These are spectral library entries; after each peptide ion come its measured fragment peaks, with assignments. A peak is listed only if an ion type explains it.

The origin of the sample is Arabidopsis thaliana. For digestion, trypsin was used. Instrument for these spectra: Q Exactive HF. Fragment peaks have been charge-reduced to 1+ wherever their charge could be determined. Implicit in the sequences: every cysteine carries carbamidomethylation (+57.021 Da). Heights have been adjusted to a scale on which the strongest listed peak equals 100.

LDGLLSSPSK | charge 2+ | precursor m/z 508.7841
(84.081 8) "Imm-K-NH3"
(86.097 100) "Imm-L/I"
(129.103 13) "y(1)-H2O"
(130.087 4) "y(1)-NH3"
(143.118 9) "int. GL-CO"
(147.113 11) "y(1)"
(171.113 5) "int. GL"
(199.181 13) "int. LL-CO"
(201.124 25) "a(2)"
(227.174 8) "int. LL"
(229.118 26) "b(2)"
(234.145 3) "y(2)"
(268.129 1) "b(3)-H2O"
(286.140 35) "b(3)"
(313.188 2) "y(3)-H2O"
(331.197 28) "y(3)"
(371.229 13) "a(4)"
(381.213 2) "b(4)-H2O"
(399.223 10) "b(4)"
(418.227 11) "y(4)"
(505.261 27) "y(5)"
(600.337 2) "y(6)-H2O"
(618.346 39) "y(6)"
(731.425 2) "y(7)"
(788.450 38) "y(8)"
(903.479 24) "y(9)"
Confidence: 99%

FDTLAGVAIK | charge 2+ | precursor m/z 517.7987
(72.081 37) "Imm-V"
(74.061 6) "Imm-T"
(84.081 12) "Imm-K-NH3"
(86.097 71) "Imm-L/I"
(120.081 100) "Imm-F"
(129.102 26) "y(1)-H2O"
(130.086 12) "y(1)-NH3"
(143.118 4) "int. VA-CO"
(147.113 26) "y(1)"
(157.133 12) "int. LA-CO"
(171.113 3) "int. VA"
(185.128 7) "int. LA"
(187.144 13) "int. TL-CO"
(197.128 7) "int. TL-H2O"
(215.139 8) "int. TL"
(228.134 7) "int. AGV"
(235.107 30) "a(2)"
(242.151 1) "int. LAG"
(244.165 6) "y(5)++"
(260.197 8) "y(2)"
(263.102 43) "b(2)"
(299.172 9) "int. AGVA"
(331.233 12) "y(3)"
(341.218 3) "int. LAGV"
(346.139 11) "b(3)-H2O"
(364.150 17) "b(3)"
(430.303 2) "y(4)"
(459.225 3) "b(4)-H2O"
(487.323 20) "y(5)"
(558.362 45) "y(6)"
(671.446 19) "y(7)"
(772.494 29) "y(8)"
(869.506 8) "y(9)-H2O"
(887.516 14) "y(9)"
Confidence: 99%